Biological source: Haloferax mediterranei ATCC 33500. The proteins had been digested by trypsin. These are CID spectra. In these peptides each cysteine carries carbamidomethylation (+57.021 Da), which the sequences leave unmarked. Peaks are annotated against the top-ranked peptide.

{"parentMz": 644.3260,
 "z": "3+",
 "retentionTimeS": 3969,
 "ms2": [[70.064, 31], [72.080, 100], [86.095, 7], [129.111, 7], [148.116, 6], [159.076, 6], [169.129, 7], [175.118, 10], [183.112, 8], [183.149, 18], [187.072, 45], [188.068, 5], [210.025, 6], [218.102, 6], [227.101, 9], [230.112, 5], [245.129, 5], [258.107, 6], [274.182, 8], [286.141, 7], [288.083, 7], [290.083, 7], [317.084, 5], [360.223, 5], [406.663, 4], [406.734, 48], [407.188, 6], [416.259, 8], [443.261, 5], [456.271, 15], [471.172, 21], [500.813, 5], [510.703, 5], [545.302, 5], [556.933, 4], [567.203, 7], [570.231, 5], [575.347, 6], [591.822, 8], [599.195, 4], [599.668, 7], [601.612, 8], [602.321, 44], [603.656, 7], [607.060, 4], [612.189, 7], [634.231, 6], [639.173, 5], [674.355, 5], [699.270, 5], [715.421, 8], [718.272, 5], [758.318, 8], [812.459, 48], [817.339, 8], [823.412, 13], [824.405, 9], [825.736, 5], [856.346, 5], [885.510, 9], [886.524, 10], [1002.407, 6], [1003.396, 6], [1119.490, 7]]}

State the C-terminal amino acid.
Residue: arginine (R).

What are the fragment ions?
175.118 (y1 +R); 274.182 (y2 +V); 416.259 (y4 +AA); 545.302 (y5 +E); 602.321 (y6 +G); 715.421 (y7 +I); 812.459 (y8 +P); 406.734 (y8++); 456.271 (y9++ +V); 823.412 (y15++); 187.072 (b2 +GE); 286.141 (b3 +V); 1119.490 (b10); 1002.407 (b9-H2O); 159.076 (a2); 227.101 (int PE); 258.107 (int GEA); 471.172 (int PEED); 634.231 (int PEEDY); 70.064 (imm(P)); 72.080 (imm(V)); 86.095 (imm(L/I))

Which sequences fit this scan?
GEVPEEDYTVPIGEAAVR - 90%

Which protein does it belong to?
2-oxoisovalerate dehydrogenase (pdhB1, I3R8Q7), residues 184 to 201.

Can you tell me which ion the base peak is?
What appears at m/z 72.080 is imm(V), namely the immonium ion of valine.

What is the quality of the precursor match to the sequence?
Expected m/z 644.3179; deviation +12.5 ppm.